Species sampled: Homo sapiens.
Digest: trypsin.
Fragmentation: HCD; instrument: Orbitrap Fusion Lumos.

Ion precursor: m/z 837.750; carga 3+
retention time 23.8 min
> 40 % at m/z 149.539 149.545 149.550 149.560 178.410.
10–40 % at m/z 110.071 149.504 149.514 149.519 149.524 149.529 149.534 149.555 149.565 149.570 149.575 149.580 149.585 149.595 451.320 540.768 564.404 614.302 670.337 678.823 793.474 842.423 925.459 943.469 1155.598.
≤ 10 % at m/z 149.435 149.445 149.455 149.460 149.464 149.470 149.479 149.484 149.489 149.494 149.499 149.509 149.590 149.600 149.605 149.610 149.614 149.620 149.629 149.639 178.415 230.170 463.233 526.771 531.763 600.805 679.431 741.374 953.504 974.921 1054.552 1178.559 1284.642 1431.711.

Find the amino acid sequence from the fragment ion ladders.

Precursor neutral mass is 2510.228 Da (m/z 837.750, charge state 3+).

y series, reading in from the C-terminus, initial value water plus a proton (19.018):
y1 451.320: +432.302 = K(+304.21)
y2 564.404: +113.084 = L/I
y3 679.431: +115.027 = D
y4 793.474: +114.043 = N
y5 953.504: +160.030 = C(+57.02)
y6 1054.552: +101.048 = T
y7 1155.598: +101.046 = T
y8 1284.642: +129.044 = E
y9 1431.711: +147.069 = F
The whole peptide (MH+) lies 1079.52 above the last y ion, matching an unresolved gap

The b ladder begins at 1.007 (a proton) and is read from the N-terminus:
b(n) 670.337: +669.330 = an unresolved gap
b(n) 741.374: +71.037 = A
b(n) 842.423: +101.049 = T
b(n) 943.469: +101.046 = T

Joining the ladders at b 943.469 and y 1431.711: 137.06 = H

Partial sequence: (669.330 Da)ATTHFETTC(+57.02)NDLK(+304.21). Read L as L or I.

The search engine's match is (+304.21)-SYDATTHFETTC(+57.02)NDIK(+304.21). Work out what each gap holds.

Gap 669.330 -> (+304.21)-SYD (669.329)
The whole peptide comes to 2510.224 Da, against 2510.228 measured.

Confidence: very high
Peak assignments: y1 451.320; imm. H 110.071; b6 943.469; y2 564.404; b7(2+) 540.768; b6-H2O 925.459; b3 670.337; y7 1155.598; b9(2+) 678.823; b8(2+) 614.302; b5 842.423; y4 793.474; y5 953.504; y6 1054.552; y8 1284.642; b7-H2O(2+) 531.763; b4 741.374; y9 1431.711; y3 679.431